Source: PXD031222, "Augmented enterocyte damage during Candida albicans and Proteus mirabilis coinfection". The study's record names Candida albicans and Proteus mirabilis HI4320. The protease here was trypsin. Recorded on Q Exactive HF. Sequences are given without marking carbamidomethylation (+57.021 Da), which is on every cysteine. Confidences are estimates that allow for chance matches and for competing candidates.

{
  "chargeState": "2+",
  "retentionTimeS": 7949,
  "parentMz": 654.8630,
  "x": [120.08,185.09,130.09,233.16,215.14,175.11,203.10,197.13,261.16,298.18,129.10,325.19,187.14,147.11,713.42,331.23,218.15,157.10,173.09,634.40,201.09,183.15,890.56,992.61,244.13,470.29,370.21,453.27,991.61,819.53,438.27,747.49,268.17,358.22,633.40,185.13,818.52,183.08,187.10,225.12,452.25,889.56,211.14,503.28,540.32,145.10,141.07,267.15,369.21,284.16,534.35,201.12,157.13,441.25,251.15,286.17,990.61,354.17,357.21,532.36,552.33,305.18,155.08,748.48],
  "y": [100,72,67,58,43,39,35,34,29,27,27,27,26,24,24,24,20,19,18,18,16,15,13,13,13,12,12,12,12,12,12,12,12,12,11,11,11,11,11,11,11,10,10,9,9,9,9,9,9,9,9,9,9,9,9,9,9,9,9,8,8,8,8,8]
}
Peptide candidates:
1. LFFSTPLNIEK - good, 90%
PTMs: none | Calculated monoisotopic mass: 1307.7125 Da | Error: -0.8 ppm | Intensity explained: 32% | Bond coverage: 4 of 10 | Protein: Lipoprotein releasing system, transmembrane protein (lolC, B4EVF2) | Location: 225-235 | Species: Proteus mirabilis | Residues whose order the peaks leave open: L1-F2, F3-T5, P6-L7, N8-E10
Peak assignments:
F immonium 120.08
y1-H2O 129.10
y1-NH3 130.09
y1 147.11
a2 233.16
b2 261.16
internal PLN 325.19
y6^2 357.21
internal PLNI 438.27
y4 503.28
y6 713.42